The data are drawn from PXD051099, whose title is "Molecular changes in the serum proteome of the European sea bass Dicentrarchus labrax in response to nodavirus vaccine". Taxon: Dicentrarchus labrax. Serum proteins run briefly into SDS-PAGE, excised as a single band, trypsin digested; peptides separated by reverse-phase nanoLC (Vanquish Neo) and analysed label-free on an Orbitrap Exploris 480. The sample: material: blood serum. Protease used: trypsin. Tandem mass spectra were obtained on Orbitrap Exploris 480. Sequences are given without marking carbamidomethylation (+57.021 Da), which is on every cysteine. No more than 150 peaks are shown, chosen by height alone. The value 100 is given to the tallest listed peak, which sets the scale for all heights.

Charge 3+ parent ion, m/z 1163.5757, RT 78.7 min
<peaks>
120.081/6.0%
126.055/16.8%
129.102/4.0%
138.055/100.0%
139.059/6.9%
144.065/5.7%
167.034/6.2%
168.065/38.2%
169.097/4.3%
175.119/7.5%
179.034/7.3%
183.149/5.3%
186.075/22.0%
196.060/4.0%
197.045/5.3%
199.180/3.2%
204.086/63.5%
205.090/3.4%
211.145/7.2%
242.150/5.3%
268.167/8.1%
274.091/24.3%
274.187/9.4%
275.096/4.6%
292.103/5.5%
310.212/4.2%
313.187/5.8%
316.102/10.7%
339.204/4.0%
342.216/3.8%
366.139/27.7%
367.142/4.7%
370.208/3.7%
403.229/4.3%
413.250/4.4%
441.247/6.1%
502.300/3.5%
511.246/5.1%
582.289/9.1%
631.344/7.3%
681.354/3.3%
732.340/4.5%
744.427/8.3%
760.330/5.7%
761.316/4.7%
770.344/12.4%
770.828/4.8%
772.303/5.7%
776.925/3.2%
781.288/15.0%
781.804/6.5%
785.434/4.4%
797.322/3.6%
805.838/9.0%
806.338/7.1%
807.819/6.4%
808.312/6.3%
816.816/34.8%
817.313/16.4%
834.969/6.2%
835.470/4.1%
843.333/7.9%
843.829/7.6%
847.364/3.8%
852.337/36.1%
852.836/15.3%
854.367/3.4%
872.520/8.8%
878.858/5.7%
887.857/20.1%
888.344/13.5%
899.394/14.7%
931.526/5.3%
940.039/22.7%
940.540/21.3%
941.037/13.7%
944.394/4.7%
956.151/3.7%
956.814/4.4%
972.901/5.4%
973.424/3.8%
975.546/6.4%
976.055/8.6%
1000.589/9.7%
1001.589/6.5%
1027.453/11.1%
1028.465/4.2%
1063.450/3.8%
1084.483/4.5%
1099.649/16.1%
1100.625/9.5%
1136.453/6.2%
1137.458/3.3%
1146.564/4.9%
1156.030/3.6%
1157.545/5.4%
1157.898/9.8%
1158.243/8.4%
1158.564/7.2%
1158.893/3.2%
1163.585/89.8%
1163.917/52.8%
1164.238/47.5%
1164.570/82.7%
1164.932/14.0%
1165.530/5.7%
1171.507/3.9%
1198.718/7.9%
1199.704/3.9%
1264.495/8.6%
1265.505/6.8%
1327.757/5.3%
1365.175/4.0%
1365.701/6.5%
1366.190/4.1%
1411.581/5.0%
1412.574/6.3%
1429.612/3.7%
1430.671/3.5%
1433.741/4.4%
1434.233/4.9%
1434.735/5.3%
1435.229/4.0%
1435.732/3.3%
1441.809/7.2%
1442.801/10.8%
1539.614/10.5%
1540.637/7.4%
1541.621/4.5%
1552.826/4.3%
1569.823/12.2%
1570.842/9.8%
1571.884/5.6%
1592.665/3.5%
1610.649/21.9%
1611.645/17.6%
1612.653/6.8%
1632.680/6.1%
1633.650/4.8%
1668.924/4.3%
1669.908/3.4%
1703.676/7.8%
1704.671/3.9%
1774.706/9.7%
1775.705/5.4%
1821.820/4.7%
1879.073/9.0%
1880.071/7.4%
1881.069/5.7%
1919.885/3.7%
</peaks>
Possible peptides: {"TSSEAFHSCEQFQAPLVQNEVVQKLEVEVR": "confident, 99%"}
PTMs: only the fixed ones
Elemental formula: C151H238N42O51S
Calculated monoisotopic mass: 3487.7042 Da
Precursor error: +0.3 ppm
Matched intensity: 36%
Cleavages seen: 23 of 29
Source protein: Alpha-2-macroglobulin (LOC127362165, A0A8P4G730)
Protein's organism: Dicentrarchus labrax
Measured neutral mass: 3487.705 Da
Order not shown by the fragments: T1-F6, C9-E10
Marked peaks: y1 = 175.119; y2 = 274.187; y3 = 403.229; y4 = 502.300; y5 = 631.344; y6 = 744.427; y7 = 872.520; y8 = 1000.589; y9 = 1099.649; y10 = 1198.718; y11 = 1327.757; y12 = 1441.809; y13++ = 785.434; y14 = 1668.924; y14++ = 834.969; y16 = 1879.073; y16++ = 940.039; y17++ = 975.546; y23++ = 1365.175; y24++ = 1433.741; b7 = 760.330; b8 = 847.364; b10 = 1136.453; b11 = 1264.495; b12 = 1411.581; b13 = 1539.614; b14 = 1610.649; b14++ = 805.838; b15++ = 854.367; b17 = 1919.885; y13-NH3 = 1552.826; y13-NH3++ = 776.925; y16-NH3++ = 931.526; b13-H2O++ = 761.316; b14-H2O = 1592.665; b14-NH3++ = 797.322; p-NH3+++ = 1157.898; p+++ = 1163.585; int. PLV = 310.212; int. PLVQNE = 681.354; imm. F = 120.081; b14++ iso1 = 806.338; y14++ iso1 = 835.470; y16++ iso1 = 940.540; y16++ iso2 = 941.037; y17++ iso1 = 976.055; y8 iso1 = 1001.589; b10 iso1 = 1137.458; p+++ iso1 = 1163.917; b11 iso1 = 1265.505; b12 iso1 = 1412.574; y24++ iso1 = 1434.233; y24++ iso2 = 1434.735; y24++ iso3 = 1435.229; y12 iso1 = 1442.801; b14 iso1 = 1611.645; b14 iso2 = 1612.653; y16 iso1 = 1880.071; y16 iso2 = 1881.069